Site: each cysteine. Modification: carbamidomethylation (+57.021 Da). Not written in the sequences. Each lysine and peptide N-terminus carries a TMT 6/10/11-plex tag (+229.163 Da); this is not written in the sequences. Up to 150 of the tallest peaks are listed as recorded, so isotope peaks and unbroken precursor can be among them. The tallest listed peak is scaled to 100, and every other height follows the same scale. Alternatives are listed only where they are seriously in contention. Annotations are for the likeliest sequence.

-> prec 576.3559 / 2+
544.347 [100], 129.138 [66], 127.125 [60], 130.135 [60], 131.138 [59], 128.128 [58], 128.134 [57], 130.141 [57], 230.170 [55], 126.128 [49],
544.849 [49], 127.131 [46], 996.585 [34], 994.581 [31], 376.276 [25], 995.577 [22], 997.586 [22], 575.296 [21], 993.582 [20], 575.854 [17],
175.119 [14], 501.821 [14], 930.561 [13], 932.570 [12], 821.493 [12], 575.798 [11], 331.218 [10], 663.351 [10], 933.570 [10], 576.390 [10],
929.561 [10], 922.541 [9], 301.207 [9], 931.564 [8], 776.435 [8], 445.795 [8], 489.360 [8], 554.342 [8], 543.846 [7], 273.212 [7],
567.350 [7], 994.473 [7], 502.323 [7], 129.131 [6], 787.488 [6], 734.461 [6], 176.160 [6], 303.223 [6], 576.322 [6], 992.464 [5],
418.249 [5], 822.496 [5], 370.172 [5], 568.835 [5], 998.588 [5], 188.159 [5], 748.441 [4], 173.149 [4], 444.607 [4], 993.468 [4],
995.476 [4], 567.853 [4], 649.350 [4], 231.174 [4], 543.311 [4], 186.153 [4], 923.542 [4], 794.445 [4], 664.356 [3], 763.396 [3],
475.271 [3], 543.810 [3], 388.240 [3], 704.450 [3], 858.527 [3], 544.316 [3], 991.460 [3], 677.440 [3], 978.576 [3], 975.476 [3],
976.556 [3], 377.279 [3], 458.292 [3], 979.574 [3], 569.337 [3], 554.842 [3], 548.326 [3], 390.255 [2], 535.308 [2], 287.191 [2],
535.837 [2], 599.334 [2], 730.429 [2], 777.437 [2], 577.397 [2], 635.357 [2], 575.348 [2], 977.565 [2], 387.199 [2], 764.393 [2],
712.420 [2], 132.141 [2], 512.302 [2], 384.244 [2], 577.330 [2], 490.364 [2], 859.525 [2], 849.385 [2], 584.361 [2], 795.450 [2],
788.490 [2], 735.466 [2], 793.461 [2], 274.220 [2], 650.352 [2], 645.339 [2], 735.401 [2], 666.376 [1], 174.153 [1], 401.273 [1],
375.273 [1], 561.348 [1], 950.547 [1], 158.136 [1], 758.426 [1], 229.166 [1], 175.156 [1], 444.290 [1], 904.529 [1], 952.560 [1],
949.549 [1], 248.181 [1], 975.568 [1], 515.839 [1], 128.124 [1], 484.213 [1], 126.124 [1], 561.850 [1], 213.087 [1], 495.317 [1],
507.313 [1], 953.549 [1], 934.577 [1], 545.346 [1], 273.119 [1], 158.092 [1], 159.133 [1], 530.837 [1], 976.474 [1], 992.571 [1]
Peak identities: {"376.276": "y1 +K", "489.360": "y2 +L", "677.440": "y4 +TS", "734.461": "y5 +G", "821.493": "y6 +S", "331.218": "b1 +T", "418.249": "b2 +S", "475.271": "b3 +G", "663.351": "b5 +TS", "776.435": "b6 +L", "645.339": "b5-H2O", "758.426": "b6-H2O", "303.223": "a1", "390.255": "a2", "635.357": "a5", "748.441": "a6", "567.350": "p-H2O++", "230.170": "tag ion", "126.124": "tag reporter", "126.128": "tag reporter", "127.125": "tag reporter", "127.131": "tag reporter", "128.124": "tag reporter", "128.128": "tag reporter", "128.134": "tag reporter", "129.131": "tag reporter", "129.138": "tag reporter", "130.135": "tag reporter", "130.141": "tag reporter", "131.138": "tag reporter", "132.141": "tag reporter 13C", "231.174": "tag ion 13C", "377.279": "y1 13C", "490.364": "y2 13C", "567.853": "p-H2O++ 13C", "664.356": "b5 13C", "735.466": "y5 13C", "777.437": "b6 13C", "822.496": "y6 13C"}
Leading candidate: TSGTSLK (leaning); else TSGTSIK (doubtful)
Leucine and isoleucine cannot be told apart here.

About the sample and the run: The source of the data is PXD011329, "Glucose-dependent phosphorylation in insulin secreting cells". In terms of species, the sample is from Rattus norvegicus. Sample conditions: strain: INS-1E; material: cell lysate; medium: Krebs-Ringer bicarbonate HEPES buffer; multiplexed conditions: high glucose 16.7 mM and low glucose 2.5 mM at 5, 30 and 60 min. Digestion: trypsin. Measured on LTQ Orbitrap Elite.